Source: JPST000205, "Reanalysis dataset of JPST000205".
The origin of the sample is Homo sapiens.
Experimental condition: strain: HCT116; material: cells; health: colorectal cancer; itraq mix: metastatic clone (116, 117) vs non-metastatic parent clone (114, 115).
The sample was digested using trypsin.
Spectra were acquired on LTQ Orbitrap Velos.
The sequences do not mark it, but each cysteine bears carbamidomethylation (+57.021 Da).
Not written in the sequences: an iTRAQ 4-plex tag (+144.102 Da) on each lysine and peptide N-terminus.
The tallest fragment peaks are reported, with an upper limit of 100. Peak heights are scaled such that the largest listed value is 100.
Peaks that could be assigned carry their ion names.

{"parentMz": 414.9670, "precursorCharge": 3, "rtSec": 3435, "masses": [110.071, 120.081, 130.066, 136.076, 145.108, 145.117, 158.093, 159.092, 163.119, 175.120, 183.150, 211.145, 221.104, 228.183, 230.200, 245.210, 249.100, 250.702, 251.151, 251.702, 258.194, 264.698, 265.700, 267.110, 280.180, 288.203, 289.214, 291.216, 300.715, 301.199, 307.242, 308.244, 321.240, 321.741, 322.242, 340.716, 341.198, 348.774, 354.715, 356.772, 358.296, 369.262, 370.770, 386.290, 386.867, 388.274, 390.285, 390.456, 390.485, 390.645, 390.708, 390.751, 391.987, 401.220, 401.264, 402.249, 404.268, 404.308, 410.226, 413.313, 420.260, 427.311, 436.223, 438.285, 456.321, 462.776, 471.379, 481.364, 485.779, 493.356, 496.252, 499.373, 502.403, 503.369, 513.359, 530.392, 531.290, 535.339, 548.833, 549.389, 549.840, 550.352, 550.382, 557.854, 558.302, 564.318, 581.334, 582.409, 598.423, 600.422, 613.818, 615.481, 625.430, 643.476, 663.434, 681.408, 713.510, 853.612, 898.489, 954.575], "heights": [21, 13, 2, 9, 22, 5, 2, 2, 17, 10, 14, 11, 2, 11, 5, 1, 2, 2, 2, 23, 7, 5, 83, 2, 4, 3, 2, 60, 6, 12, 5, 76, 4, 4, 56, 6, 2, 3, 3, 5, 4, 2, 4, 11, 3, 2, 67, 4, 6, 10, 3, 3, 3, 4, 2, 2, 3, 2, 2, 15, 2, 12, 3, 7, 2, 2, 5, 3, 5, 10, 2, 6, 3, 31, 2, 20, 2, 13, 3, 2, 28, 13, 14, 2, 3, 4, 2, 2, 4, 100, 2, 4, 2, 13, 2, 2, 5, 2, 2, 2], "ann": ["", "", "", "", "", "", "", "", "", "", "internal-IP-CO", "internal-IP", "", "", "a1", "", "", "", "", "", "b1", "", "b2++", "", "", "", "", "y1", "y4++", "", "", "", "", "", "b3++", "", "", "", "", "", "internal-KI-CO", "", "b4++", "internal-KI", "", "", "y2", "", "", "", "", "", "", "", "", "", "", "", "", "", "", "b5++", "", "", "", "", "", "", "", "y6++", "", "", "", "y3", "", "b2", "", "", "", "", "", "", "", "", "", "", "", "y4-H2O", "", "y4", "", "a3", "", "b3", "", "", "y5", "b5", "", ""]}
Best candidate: LKIPLVK (prob. 98%)
Modified residues: only the fixed ones
Calculated monoisotopic mass: 1241.8800 Da
Mass error: -0.7 ppm
Intensity explained: 52%
Bond coverage: 6 of 6
Protein: Proliferation marker protein Ki-67 (MKI67, P46013)
Position in protein: 2482-2488
Protein's organism: Homo sapiens
Observed mass: 1241.879 Da